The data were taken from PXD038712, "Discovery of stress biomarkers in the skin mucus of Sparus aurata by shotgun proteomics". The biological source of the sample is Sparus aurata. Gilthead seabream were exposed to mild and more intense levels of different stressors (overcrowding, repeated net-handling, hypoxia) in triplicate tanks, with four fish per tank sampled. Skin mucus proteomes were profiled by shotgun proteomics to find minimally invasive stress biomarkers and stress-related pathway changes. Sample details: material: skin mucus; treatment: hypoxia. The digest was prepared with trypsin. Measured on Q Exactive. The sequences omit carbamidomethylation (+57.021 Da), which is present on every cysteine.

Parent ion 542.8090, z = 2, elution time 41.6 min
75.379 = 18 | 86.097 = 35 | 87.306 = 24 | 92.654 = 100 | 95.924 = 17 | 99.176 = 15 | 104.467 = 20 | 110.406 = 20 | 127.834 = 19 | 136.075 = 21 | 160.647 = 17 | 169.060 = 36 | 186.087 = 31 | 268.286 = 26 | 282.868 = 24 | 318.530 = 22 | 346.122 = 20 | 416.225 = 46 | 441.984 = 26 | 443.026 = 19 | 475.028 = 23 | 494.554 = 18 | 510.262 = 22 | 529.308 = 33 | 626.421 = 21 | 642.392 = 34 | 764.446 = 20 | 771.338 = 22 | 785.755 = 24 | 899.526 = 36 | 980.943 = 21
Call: GQGTVLLSGPR
Confidence in the match: 0.90
Not ruled out: -
Protein: Ribosomal protein L18 (RPL18, A0A671XAA5)
Protein positions: 172-182
Taxon: Sparus aurata
Ions assigned: 416.225 y4, 899.526 y9, 169.060 b2-NH3, 86.097 Imm-L/I, 642.392 y6, 529.308 y5, 186.087 b2